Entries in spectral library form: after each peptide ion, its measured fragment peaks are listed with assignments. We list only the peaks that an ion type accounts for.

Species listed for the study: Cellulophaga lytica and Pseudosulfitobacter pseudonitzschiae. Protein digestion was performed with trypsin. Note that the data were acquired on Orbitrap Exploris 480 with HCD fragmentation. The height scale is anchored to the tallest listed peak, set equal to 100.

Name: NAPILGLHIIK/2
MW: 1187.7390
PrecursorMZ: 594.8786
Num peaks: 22
129.102 9 y1-H2O+
130.086 4 y1-NH3+
147.113 12 y1+
158.092 52 a2+
183.149 52 int. PI-CO
186.087 21 b2+
211.144 32 int. PI
260.197 7 y2+
283.140 14 b3+
308.171 4 int. GLH
324.228 8 int. PIL
381.252 4 int. PILG
396.224 4 b4+
421.256 9 int. LGLH
502.337 98 y9++
510.340 12 y4+
623.425 6 y5+
631.393 15 int. PILGLH
680.446 48 y6+
793.530 100 y7+
906.615 25 y8+
1003.667 72 y9+
Match confidence: confident, 99%

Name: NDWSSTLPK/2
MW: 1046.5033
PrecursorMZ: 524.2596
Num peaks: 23
129.102 13 y1-H2O+
147.113 12 y1+
159.092 64 imm(W)
202.082 36 a2+
212.067 13 b2-H2O+
213.050 11 b2-NH3+
226.155 13 y2-H2O+
230.077 41 b2+
244.166 98 y2+
274.118 12 int. WS
357.251 9 y3+
389.204 6 int. SSTL
399.130 6 b3-NH3+
401.211 16 y7-NH3++
409.729 13 y7++
416.156 15 b3+
458.299 5 y4+
545.329 25 y5+
614.352 5 y6-H2O+
632.362 100 y6+
801.422 6 y7-NH3+
818.445 78 y7+
933.474 13 y8+
Match confidence: confident, 99%

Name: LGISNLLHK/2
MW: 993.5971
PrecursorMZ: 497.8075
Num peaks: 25
110.072 4 imm(H)
129.102 9 y1-H2O+
130.087 5 y1-NH3+
143.118 19 a2+
147.113 12 y1+
171.113 19 b2+
240.134 4 int. GIS-H2O
258.146 4 int. GIS
266.160 9 y2-H2O+
284.171 30 y2+
315.168 7 int. ISN
356.209 8 y6++
397.259 8 y3+
412.753 20 y7++
441.264 29 y8++
485.274 4 b5+
489.297 5 precursor-NH3++
510.345 6 y4+
624.383 15 y5+
693.405 7 y6-H2O+
711.415 100 y6+
824.501 21 y7+
863.520 5 y8-H2O+
864.499 6 y8-NH3+
881.522 67 y8+
Match confidence: confident, 99%

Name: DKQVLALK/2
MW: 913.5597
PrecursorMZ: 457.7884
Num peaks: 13
129.102 100 y1-H2O+
130.086 20 y1-NH3+
147.113 53 y1+
226.119 19 b2-H2O+
244.130 14 b2+
260.197 11 y2+
331.231 11 y3+
400.275 14 y7++
444.317 11 y4+
543.389 23 y5+
654.421 14 y6-NH3+
655.377 11 b6+
671.450 39 y6+
Match confidence: confident, 99%

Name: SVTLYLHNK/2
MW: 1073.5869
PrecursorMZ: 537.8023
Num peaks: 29
110.071 8 imm(H)
129.102 15 y1-H2O+
130.086 4 y1-NH3+
136.076 6 imm(Y)
147.113 8 y1+
159.113 100 a2+
173.129 4 int. VT-CO
187.108 34 b2+
187.143 23 int. TL-CO
201.123 6 int. VT
215.139 11 int. TL
252.109 4 int. HN
261.156 14 y2+
270.147 11 b3-H2O+
288.155 15 b3+
378.203 4 int. TLY
381.187 5 y3-NH3+
383.231 5 b4-H2O+
394.225 4 y6++
398.215 27 y3+
414.212 7 int. YLH
444.752 14 y7++
511.299 19 y4+
657.334 4 y5-NH3+
674.363 55 y5+
787.447 22 y6+
870.485 4 y7-H2O+
871.463 5 y7-NH3+
888.494 68 y7+
Match confidence: confident, 99%

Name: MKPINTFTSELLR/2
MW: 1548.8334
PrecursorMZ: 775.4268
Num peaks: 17
104.053 7 imm(M)
175.119 7 y1+
260.143 19 b2+
325.187 13 int. PIN
426.236 7 int. PINT
617.365 9 y5+
636.849 8 y11-H2O++
637.348 17 y11-NH3++
645.856 60 y11++
646.358 60 y11++ 13C
709.910 13 y12++
718.411 26 y6+
865.477 28 y7+
966.531 29 y8+
1080.570 74 y9+
1193.649 15 y10+
1290.706 100 y11+
Match confidence: confident, 99%